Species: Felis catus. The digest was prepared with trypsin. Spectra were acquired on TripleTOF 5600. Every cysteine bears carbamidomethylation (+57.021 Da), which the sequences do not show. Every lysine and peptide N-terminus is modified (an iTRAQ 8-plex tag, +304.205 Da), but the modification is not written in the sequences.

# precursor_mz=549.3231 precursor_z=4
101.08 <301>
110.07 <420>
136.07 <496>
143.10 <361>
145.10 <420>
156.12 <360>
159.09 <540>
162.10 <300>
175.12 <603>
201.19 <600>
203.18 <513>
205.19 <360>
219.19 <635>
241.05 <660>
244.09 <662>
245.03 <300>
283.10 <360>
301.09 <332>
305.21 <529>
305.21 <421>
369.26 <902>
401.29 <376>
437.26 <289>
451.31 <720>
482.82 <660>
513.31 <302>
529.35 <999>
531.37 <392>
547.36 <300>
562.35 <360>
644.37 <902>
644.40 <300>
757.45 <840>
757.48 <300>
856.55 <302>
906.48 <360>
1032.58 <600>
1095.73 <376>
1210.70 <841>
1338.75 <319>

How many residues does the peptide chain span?
Peptide length = 13 residues.

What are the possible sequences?
1. KLNMDQVLDQILR (prob. 0.99)

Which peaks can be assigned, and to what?
y_1 175.12
y_3 401.29
y_4 529.35
y_5 644.37
y_6 757.45
b_1^2+ 369.26
b_3^2+ 482.82
b_5 1210.70
b_6 1338.75
cleaved tag 305.21

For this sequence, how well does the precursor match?
The calculated m/z equals 549.3264; accordingly, the error equals -6.0 ppm.

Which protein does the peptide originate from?
F-box protein 38 (FBXO38, A0ABI7Y0G0), residues 1050 to 1062.